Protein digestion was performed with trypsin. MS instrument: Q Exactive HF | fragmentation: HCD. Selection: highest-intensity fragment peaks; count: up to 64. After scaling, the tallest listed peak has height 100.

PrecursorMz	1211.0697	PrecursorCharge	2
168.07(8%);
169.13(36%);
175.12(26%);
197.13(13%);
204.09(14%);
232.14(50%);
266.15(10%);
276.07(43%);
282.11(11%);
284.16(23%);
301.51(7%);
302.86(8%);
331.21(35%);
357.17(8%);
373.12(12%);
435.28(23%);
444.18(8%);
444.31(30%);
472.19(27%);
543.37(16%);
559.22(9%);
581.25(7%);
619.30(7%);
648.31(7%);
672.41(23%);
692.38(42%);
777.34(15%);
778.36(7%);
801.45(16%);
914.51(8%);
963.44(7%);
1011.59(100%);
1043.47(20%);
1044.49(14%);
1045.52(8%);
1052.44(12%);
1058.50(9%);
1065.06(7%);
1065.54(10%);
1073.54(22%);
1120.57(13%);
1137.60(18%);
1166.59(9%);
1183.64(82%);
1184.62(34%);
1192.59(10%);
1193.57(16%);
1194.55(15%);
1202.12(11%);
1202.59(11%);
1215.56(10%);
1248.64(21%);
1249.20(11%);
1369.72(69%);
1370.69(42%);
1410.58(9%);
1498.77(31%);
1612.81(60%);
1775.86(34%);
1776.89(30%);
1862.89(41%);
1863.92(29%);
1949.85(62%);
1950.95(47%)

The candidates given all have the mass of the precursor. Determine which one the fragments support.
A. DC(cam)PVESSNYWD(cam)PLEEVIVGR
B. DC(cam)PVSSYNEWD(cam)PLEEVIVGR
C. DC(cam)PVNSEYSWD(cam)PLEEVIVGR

B. Matched b and y fragment ions: 14 for A, 19 for B and 14 for C.

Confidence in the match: 90%
Matched peaks: 1011.59 is y9, 1183.64 is y10, 1369.72 is y11, 1612.81 is y13, 232.14 is y2, 276.07 is b2, 1862.89 is y15, 169.13 is PV-CO internal, 331.21 is y3, 1775.86 is y14, 1498.77 is y12, 472.19 is b4, 175.12 is y1, 284.16 is PVS internal, 672.41 is y6, 1073.54 is y18²⁺, 801.45 is y7, 543.37 is y5, 197.13 is PV internal, 373.12 is b3, 266.15 is PVS-H2O internal, 1166.59 is y10-NH3, 559.22 is b5, 914.51 is y8